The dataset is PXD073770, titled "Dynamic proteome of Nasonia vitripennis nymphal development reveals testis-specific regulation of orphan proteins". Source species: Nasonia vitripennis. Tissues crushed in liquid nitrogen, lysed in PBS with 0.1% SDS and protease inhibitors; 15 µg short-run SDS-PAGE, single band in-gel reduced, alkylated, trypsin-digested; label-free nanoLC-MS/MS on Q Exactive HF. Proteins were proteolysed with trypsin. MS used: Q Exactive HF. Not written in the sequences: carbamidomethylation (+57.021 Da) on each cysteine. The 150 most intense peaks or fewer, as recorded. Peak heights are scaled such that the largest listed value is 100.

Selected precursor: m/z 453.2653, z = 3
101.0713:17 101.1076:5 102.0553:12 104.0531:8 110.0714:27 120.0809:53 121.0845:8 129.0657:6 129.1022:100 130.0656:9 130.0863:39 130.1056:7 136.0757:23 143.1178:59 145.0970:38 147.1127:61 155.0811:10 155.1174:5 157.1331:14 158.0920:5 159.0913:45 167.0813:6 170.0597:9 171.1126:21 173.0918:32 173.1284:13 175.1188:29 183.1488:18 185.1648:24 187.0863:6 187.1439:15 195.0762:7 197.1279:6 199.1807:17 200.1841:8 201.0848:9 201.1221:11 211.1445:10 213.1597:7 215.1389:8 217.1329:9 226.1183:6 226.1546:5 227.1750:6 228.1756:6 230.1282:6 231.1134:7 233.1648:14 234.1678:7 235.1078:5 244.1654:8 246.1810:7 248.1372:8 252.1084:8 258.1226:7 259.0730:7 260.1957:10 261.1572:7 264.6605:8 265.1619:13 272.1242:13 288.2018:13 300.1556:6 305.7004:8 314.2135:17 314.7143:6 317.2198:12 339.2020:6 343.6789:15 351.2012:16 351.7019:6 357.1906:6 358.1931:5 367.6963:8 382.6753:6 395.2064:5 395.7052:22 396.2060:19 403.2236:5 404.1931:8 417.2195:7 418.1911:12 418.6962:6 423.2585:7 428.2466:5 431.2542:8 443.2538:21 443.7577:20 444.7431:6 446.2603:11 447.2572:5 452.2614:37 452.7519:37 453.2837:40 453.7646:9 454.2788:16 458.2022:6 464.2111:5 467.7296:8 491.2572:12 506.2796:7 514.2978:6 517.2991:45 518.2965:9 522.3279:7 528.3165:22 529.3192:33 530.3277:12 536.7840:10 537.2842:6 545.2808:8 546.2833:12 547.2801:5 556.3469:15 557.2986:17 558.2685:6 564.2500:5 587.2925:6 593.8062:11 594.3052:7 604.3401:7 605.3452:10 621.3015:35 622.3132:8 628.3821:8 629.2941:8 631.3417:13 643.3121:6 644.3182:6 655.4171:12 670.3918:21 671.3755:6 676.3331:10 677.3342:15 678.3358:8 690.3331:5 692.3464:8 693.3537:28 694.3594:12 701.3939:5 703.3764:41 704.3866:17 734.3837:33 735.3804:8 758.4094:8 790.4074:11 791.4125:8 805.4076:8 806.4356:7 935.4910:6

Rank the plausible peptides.
1. KKVAEVWAEAVK, probability 0.99

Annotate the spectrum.
147.1127 = y1+ | 246.1810 = y2+ | 317.2198 = y3+ | 446.2603 = y4+ | 517.2991 = y5+ | 703.3764 = y6+ | 129.1022 = b2++ | 556.3469 = b5+ | 655.4171 = b6+ | 130.0863 = y1-NH3+ | 428.2466 = y4-H2O+ | 343.6789 = y6-NH3++ | 101.1076 = a1+ | 272.1242 = AEA internal | 300.1556 = VAE internal | 357.1906 = VWA internal | 458.2022 = WAEA internal | 102.0553 = imm E | 159.0913 = imm W

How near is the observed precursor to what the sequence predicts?
The theoretical value, m/z 453.2661, yields a relative error of -1.8 ppm.

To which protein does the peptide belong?
N-acetylneuraminate lyase (A0A7M7IZJ8), residues 65 to 76 (not unique: other genes encoding it, 1).

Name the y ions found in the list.
y1, y2, y3, y4, y5 and y6.